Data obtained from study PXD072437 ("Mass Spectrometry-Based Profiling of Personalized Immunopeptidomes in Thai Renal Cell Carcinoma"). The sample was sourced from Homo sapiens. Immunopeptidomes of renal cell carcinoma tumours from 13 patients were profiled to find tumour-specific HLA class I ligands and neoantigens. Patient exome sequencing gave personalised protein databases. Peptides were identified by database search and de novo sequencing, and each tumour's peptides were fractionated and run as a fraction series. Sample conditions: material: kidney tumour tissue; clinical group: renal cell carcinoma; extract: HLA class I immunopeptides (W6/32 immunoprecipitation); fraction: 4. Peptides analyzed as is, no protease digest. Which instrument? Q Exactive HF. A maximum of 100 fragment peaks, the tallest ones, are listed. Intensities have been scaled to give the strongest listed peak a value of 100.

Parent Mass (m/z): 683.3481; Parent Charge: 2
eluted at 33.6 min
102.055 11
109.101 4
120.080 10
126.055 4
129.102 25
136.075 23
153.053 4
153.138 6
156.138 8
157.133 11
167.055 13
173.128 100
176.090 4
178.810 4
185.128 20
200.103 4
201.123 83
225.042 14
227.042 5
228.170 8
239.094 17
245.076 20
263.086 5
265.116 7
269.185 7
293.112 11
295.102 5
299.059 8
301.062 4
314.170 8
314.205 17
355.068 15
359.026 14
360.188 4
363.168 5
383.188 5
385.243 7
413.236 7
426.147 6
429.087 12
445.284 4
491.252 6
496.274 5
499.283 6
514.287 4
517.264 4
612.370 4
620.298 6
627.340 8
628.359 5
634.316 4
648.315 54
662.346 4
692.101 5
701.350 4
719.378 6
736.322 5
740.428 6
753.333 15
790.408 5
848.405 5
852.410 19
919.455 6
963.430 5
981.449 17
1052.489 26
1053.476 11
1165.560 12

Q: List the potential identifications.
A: SIIAEVKAQYED (near certain, 99%)

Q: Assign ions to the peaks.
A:
ion	m/z
immonium E	102.06
immonium Y	136.08
int(IA-28)	157.13
a2	173.13
int(IA)	185.13
int(AQ)	200.10
b2	201.12
int(VK)	228.17
y2-18	245.08
y2	263.09
int(YE-28)	265.12
int(YE)	293.11
int(IAE)	314.17
b3	314.21
b4	385.24
int(IAEV)	413.24
y3	426.15
b5-18	496.27
b5	514.29
y6-17	736.32
y6	753.33
y7	852.41
y8-18	963.43
y8	981.45
y9	1052.49
y10	1165.56

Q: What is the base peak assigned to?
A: At m/z 173.128 the ion is a2, which denotes the first 2 residues (SI), charge 1+, minus CO.

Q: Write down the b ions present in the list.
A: b2, b3, b4 and b5.

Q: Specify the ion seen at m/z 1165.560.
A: The ion y10 accounts for m/z 1165.560: the last 10 residues (IAEVKAQYED), charge 1+.